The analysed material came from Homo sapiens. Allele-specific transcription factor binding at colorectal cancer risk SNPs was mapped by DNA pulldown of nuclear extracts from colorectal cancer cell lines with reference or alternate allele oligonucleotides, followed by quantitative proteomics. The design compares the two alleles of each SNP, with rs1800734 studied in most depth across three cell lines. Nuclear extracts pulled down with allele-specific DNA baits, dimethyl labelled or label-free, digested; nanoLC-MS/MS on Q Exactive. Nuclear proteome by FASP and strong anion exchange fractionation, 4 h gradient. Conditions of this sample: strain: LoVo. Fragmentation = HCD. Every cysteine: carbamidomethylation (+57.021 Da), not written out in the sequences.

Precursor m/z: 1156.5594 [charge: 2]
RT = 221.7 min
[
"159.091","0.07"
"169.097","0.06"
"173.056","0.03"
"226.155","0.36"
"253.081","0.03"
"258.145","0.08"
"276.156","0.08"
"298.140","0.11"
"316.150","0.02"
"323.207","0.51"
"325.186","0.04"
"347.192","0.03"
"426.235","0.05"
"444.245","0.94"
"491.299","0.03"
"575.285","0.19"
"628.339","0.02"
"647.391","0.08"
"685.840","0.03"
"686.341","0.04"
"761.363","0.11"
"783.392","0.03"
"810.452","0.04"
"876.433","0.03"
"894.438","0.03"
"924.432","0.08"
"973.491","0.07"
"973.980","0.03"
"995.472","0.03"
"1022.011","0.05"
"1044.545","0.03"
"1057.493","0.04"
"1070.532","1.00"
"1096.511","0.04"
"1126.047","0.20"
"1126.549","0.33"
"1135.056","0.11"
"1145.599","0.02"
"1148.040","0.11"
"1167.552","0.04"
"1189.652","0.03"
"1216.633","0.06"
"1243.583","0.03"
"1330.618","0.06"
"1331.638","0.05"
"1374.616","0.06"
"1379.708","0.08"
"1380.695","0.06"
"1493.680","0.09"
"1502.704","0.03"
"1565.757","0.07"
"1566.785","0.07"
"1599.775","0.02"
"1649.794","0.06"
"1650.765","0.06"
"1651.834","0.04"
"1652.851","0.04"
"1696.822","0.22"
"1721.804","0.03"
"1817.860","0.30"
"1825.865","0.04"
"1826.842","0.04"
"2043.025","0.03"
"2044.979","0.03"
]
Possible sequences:
1. (carb)-EPPKPAGVYYATAYWMPAEK | 99%
Mods: carbamylation on the N-terminus | Chemical formula: C109H154N24O30S | Monoisotopic mass: 2311.0983 Da | Precursor mass error: +2.6 ppm | Share of listed intensity explained: 69% | Bond coverage: 16 of 19 | Source protein: Phospholipase B-like 1 (PLBD1, Q6P4A8) | Protein positions: 33-52 | Organism: Homo sapiens | Precursor neutral mass: 2311.104 Da
Peak annotations:
y2 276.16
y3 347.19
y4 444.25
y5 575.29
y6 761.36
y7 924.43
y8 995.47
y9 1096.51
y10 1167.55
y11 1330.62
y12 1493.68
y14 1649.79
y16 1817.86
y17^2+ 973.49
y18 2043.03
y18^2+ 1022.01
y19^2+ 1070.53
b1 173.06
y2-18 258.15
y4-18 426.24
b13-18^2+ 685.84
b13-17^2+ 686.34
precursor-17^2+ 1148.04
PA internal 169.10
PK internal 226.16
PAE internal 298.14
PPK internal 323.21
PAGV internal 325.19
PPKPA internal 491.30
Imm-W 159.09